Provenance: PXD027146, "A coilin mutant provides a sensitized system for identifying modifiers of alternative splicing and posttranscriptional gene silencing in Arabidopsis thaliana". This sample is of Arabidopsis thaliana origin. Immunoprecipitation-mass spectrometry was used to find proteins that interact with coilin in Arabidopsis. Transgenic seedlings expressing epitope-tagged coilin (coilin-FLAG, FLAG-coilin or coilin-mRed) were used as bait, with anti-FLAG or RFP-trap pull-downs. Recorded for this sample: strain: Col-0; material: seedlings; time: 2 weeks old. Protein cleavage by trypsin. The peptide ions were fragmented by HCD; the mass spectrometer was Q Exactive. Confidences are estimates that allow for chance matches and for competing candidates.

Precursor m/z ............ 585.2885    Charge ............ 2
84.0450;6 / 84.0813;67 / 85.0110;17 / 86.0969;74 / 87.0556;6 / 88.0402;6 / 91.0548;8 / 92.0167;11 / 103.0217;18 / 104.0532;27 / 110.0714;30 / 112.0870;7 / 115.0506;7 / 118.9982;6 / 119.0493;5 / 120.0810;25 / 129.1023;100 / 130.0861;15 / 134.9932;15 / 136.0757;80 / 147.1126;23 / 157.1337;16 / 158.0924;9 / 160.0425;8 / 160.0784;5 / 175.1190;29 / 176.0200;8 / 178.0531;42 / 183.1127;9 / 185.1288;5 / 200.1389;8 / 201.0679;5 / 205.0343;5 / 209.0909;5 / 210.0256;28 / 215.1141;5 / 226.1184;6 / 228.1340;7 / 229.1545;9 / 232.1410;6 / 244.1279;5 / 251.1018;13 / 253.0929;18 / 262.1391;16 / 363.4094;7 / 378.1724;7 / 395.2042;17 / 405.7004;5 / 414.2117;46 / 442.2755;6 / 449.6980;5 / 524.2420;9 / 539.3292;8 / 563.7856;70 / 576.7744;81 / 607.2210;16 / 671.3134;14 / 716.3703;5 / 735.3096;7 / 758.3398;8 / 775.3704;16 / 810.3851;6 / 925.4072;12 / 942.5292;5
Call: [Carbamyl]-ALDRFEYGR (0.80)
Measured neutral mass: 1168.562 Da
Marked peaks:
84.0450;6 <imm E-H2O> / 84.0813;67 <?> / 85.0110;17 <?> / 86.0969;74 <imm L/I> / 87.0556;6 <a1> / 88.0402;6 <imm D> / 91.0548;8 <?> / 92.0167;11 <?> / 103.0217;18 <?> / 104.0532;27 <?> / 110.0714;30 <?> / 112.0870;7 <imm R-NH3> / 115.0506;7 <b1> / 118.9982;6 <?> / 119.0493;5 <?> / 120.0810;25 <imm F> / 129.1023;100 <?> / 130.0861;15 <?> / 134.9932;15 <?> / 136.0757;80 <imm Y> / 147.1126;23 <?> / 157.1337;16 <?> / 158.0924;9 <y1-NH3> / 160.0425;8 <?> / 160.0784;5 <?> / 175.1190;29 <y1> / 176.0200;8 <?> / 178.0531;42 <?> / 183.1127;9 <?> / 185.1288;5 <?> / 200.1389;8 <a2> / 201.0679;5 <?> / 205.0343;5 <?> / 209.0909;5 <?> / 210.0256;28 <?> / 215.1141;5 <y2-NH3> / 226.1184;6 <?> / 228.1340;7 <b2> / 229.1545;9 <?> / 232.1410;6 <y2> / 244.1279;5 <?> / 251.1018;13 <?> / 253.0929;18 <?> / 262.1391;16 <?> / 363.4094;7 <?> / 378.1724;7 <y3-NH3> / 395.2042;17 <y3> / 405.7004;5 <y6-NH3²⁺> / 414.2117;46 <y6²⁺> / 442.2755;6 <?> / 449.6980;5 <?> / 524.2420;9 <y4> / 539.3292;8 <?> / 563.7856;70 <?> / 576.7744;81 <parent-NH3²⁺> / 607.2210;16 <?> / 671.3134;14 <y5> / 716.3703;5 <?> / 735.3096;7 <?> / 758.3398;8 <b6-NH3> / 775.3704;16 <b6> / 810.3851;6 <y6-NH3> / 925.4072;12 <y7-NH3> / 942.5292;5 <?>